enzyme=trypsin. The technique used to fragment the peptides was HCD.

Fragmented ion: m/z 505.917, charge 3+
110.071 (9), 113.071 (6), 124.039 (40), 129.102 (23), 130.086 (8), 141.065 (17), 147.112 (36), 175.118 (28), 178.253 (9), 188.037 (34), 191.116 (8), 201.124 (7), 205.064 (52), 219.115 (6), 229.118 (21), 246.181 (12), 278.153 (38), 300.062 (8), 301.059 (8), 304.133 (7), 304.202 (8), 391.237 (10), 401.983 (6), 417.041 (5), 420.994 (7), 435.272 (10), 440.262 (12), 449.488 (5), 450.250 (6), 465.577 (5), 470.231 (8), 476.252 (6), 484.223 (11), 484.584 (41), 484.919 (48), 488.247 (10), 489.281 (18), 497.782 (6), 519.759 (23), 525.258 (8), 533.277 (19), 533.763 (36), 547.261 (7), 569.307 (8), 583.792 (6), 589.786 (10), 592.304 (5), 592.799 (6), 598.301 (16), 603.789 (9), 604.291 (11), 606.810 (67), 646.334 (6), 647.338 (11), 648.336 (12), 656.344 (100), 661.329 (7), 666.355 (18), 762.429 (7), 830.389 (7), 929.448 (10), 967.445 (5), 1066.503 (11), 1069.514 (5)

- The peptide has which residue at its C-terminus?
  K = lysine.

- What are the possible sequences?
  GM(ox)VFNREPEGHVK (prob. 99%)

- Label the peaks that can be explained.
  147.112 (y1), 246.181 (y2), 440.262 (y4), 569.307 (y5), 666.355 (y6), 476.252 (y8^2+), 533.277 (y9^2+), 606.810 (y10^2+), 656.344 (y11^2+), 205.064 (b2), 304.133 (b3), 129.102 (y1-18), 130.086 (y1-17), 648.336 (y6-18), 598.301 (y10-17^2+), 647.338 (y11-18^2+), 141.065 (b2-64), 929.448 (b8-18), 1069.514 (b10-64), 484.584 (precursor-64^3+), 547.261 (int. FNRE), 110.071 (imm(H)), 484.919 (precursor-64^3+ isotope)

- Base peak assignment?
  At m/z 656.344: y11^2+, corresponding to the last 11 residues (VFNREPEGHVK), charge 2+.

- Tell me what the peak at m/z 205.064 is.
  m/z 205.064 is due to b2, that is, the first 2 residues (GM), charge 1+.

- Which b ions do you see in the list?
  b2 and b3.

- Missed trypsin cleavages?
  1; cleavage was missed after R6.